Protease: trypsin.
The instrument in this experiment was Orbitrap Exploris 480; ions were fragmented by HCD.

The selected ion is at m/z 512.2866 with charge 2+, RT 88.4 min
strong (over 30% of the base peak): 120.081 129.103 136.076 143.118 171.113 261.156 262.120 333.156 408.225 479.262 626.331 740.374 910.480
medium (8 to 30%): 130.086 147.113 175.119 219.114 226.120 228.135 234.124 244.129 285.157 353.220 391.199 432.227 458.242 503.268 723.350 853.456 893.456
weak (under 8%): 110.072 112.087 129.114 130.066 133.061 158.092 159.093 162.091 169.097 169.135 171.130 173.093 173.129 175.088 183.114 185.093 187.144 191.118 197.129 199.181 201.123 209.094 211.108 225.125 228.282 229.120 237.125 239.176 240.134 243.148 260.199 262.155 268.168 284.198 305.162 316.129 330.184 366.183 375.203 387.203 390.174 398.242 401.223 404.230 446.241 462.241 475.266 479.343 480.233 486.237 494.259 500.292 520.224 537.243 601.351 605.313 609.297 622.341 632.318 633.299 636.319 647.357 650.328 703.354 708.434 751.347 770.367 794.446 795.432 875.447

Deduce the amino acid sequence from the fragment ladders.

A neutral mass of 1022.559 Da follows from the precursor at m/z 512.2866 with charge 2+.

From the C-terminus, the y series, with water plus one proton (19.018) as its origin:
y1 147.113: +128.095 = K
y2 261.156: +114.043 = N
y3 408.225: +147.069 = F
y4 479.262: +71.037 = A
y5 626.331: +147.069 = F
y6 740.374: +114.043 = N
y7 853.456: +113.082 = L/I
y8 910.480: +57.024 = G
Mass difference, last y ion to MH+: 113.09 = L/I

b-ion series, N-terminus onward, starting at 1.007 (a proton):
b2 171.113: +170.106 = a gap that fits A + V, or G + L/I (order open)
b3 284.198: +113.085 = L/I
b4 398.242: +114.044 = N

The peptide that matches is IGINFAFNK, with a calculated mass of 1022.555 Da. These steps cannot tell L from I.

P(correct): 99%
Matched peaks: 120.08 is immonium F | 129.10 is y1-H2O | 130.09 is y1-NH3 | 143.12 is a2 | 147.11 is y1 | 171.11 is b2 | 191.12 is FA-CO internal | 219.11 is FA internal | 228.14 is IN internal | 234.12 is NF-CO internal | 240.13 is y4(2+) | 243.15 is y2-H2O | 244.13 is y2-NH3 | 261.16 is y2 | 262.12 is NF internal | 284.20 is b3 | 285.16 is GIN internal | 333.16 is NFA internal | 366.18 is FAF internal | 375.20 is INF internal | 391.20 is y3-NH3 | 398.24 is b4 | 408.23 is y3 | 432.23 is GINF internal | 446.24 is INFA internal | 479.26 is y4 | 626.33 is y5 | 723.35 is y6-NH3 | 740.37 is y6 | 853.46 is y7 | 893.46 is y8-NH3 | 910.48 is y8